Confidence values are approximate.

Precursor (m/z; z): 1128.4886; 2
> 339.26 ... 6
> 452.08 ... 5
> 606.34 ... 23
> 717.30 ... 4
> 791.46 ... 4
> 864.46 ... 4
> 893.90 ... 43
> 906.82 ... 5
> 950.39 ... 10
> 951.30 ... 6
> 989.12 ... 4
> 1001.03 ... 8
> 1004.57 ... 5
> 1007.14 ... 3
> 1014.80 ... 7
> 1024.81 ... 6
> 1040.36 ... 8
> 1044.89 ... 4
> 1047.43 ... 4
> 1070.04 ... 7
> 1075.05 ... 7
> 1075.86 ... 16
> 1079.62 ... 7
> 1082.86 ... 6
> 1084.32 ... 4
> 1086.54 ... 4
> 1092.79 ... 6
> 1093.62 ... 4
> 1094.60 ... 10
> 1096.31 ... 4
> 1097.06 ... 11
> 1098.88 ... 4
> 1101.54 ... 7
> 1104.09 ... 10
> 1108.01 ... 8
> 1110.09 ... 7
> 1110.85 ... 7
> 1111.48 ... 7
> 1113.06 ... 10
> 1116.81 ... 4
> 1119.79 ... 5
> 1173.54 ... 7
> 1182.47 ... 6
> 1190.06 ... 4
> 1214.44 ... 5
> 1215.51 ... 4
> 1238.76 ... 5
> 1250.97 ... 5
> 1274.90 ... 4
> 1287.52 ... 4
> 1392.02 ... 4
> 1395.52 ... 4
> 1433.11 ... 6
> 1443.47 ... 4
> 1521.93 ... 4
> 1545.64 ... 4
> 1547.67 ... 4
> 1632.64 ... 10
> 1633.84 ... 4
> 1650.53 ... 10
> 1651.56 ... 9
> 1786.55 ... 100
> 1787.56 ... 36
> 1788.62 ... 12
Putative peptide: AAITIPVM[Oxidation]C[Carbamidomethyl]MQC[Carbamidomethyl]EEPAC[Carbamidomethyl]MK - 95%
Mods: oxidation on M8, carbamidomethylation on C9, carbamidomethylation on C12 and carbamidomethylation on C17
Elemental formula: C91H154N24O30S6
Calculated mass: 2254.9587 Da
Share of listed intensity explained: 50%
Bond coverage: 6 of 18
From protein: 4Fe-4S ferredoxin (B2M23_16020, A0AAC9QWD8)
Position in protein: 45-63
Organism: Eubacterium limosum
Precursor neutral mass: 2254.963 Da
Annotation: 606.34 [y5] | 864.46 [y7 +EE] | 1443.47 [y11] | 1786.55 [y14 +PVM[Oxidation]] | 893.90 [y14 2+] | 950.39 [y15 2+ +I] | 1001.03 [y16 2+ +T] | 1650.53 [b14] | 717.30 [y6-H2O] | 339.26 [b4-H2O] | 452.08 [b5-H2O] | 1086.54 [b10-H2O] | 1214.44 [b11-H2O] | 1632.64 [b14-H2O] | 1651.56 [b14 isotope] | 1787.56 [y14 isotope]

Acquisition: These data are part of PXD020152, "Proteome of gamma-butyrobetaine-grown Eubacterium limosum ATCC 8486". Sample: Eubacterium limosum. The sample: strain: ATCC 8486; genome: CP019962.1; material: cells; treatment: gamma-butyrobetaine as growth substrate; dose: 50 mM; medium: defined anaerobic low salt medium. Cleavage enzyme: trypsin. These spectra were measured on Orbitrap Fusion. Fragment m/z values are accurate only to about 0.5.